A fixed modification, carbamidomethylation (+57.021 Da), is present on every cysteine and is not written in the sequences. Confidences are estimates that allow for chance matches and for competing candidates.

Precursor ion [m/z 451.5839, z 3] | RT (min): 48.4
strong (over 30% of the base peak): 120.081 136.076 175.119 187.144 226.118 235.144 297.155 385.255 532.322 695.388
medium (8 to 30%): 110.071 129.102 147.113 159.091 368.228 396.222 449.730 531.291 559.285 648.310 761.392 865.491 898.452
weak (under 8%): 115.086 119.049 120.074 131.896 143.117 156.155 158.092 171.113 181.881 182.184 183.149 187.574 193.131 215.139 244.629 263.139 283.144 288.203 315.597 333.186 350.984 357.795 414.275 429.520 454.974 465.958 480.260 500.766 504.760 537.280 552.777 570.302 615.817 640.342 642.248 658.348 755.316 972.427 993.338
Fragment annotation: 120.08: imm(F); 136.08: imm(Y); 143.12: internal AV-CO; 158.09: y1-NH3; 171.11: internal AV; 175.12: y1; 193.13: y3^2+; 226.12: internal PQ; 235.14: a2; 263.14: b2; 288.20: y2; 297.16: internal PQA; 368.23: y3-NH3; 385.26: y3; 396.22: internal PQAV; 531.29: a5; 532.32: y4; 559.29: b5; 640.34: b6-H2O; 658.35: b6; 695.39: y5; 865.49: y7
Leading candidate: VYPQAVYFPIR (confidence 99%)
Mods: none | Molecular formula: C67H97N15O15 | Calculated mass: 1351.7289 Da | Protein: Transformation/transcription domain-associated protein (TRRAP, Q9Y4A5) | Location: 3260-3270 | Organism: Homo sapiens | Measured neutral mass: 1351.730 Da | Residues the ladder does not order: V1-Y2, P3-Q4

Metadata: Sample origin: Homo sapiens. The proteins were cleaved with trypsin. MS2 fragmentation method: HCD.